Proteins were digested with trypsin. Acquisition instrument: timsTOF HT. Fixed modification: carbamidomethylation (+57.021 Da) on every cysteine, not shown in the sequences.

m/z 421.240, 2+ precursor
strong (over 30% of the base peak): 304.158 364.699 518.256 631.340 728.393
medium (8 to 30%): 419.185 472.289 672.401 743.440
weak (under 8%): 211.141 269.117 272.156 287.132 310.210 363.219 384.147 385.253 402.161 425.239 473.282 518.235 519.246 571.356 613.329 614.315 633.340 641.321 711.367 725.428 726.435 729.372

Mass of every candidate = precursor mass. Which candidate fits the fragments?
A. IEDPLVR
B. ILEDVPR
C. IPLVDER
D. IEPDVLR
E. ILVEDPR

Result: C, IPLVDER.

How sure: 99%
Ion assignments:
211.141,b2
287.132,y2-NH3
304.158,y2
310.210,int(PLV)
364.699,y6++
402.161,y3-NH3
419.185,y3
425.239,int(PLVD)
518.256,y4
613.329,y5-H2O
614.315,y5-NH3
631.340,y5
711.367,y6-NH3
728.393,y6
Likely co-fragmented peptide: VATVSLPR, charge 2, m/z 421.76; its peaks: y3 385.253, y4 472.289, y5 571.356, y6 672.401, y7 743.440